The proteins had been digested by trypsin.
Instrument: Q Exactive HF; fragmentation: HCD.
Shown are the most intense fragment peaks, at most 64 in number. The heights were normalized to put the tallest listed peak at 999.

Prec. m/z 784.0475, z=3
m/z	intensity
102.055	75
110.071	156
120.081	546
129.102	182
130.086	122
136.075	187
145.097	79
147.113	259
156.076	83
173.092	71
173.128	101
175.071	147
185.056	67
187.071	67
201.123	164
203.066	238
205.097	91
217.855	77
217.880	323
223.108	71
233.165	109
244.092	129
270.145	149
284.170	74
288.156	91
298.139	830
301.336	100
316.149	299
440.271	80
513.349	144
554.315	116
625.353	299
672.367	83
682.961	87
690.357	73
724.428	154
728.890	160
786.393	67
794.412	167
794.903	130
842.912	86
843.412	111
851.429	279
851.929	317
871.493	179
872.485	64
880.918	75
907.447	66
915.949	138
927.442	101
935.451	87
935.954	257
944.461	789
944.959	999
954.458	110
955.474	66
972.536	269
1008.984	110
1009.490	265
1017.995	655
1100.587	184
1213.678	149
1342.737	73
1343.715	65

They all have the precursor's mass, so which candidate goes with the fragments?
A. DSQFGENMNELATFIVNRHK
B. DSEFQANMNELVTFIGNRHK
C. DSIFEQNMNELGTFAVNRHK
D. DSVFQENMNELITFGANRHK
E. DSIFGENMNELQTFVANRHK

Answer: E
Count of matched b and y ions: 5 for A, 8 for B, 11 for C, 6 for D and 19 for E.

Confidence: 0.99
Annotation: {"y16++ isotope": 944.96, "b3-H2O": 298.14, "y16++": 944.46, "y17++": 1018.00, "F immonium": 120.08, "y14++ isotope": 851.93, "b3": 316.15, "y5": 625.35, "y14++": 851.43, "y8": 972.54, "y17-NH3++": 1009.49, "y1": 147.11, "y16-NH3++": 935.95, "b2": 203.07, "y9": 1100.59, "y1-H2O": 129.10, "y7": 871.49, "y13++": 794.41, "internal SI": 201.12, "y12++": 728.89, "H immonium": 110.07, "y6": 724.43, "y10": 1213.68, "a2": 175.07, "y15++": 915.95, "internal EN": 244.09, "y1-NH3": 130.09, "y4": 554.32, "y14-NH3++ isotope": 843.41, "y17-H2O++": 1008.98, "internal SI-CO": 173.13, "internal FG": 205.10, "a3": 288.16, "y16-H2O++": 935.45, "y14-NH3++": 842.91, "y3": 440.27, "E immonium": 102.06, "y2": 284.17, "y11": 1342.74, "b2-H2O": 185.06, "internal GE": 187.07, "y15-NH3++": 907.45}